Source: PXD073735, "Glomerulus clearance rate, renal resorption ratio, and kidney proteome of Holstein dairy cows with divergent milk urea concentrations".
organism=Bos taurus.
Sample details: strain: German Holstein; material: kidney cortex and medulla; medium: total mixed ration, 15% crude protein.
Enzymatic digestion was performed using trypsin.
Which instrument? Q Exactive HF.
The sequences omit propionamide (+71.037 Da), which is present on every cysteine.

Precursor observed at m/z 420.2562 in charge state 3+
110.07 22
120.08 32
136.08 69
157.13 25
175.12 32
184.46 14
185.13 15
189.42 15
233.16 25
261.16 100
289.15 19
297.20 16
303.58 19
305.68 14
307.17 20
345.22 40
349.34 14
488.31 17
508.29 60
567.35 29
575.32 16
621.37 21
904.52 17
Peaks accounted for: 175.12 [y1] | 345.22 [y3] | 508.29 [y4] | 621.37 [y5] | 185.13 [b2] | 567.35 [b6] | 157.13 [a2] | 136.08 [immonium Y]
Possible identities:
1) LALPTAALYGLR - 99%
Modifications: none
Theoretical neutral mass: 1257.7445 Da
Explained intensity: 45%
Backbone bonds with an ion: 6 of 11
Taxon: Bos taurus
Measured neutral mass: 1257.747 Da
Order not fixed by the main ion series: L1-A2, L3-A6, G10-L11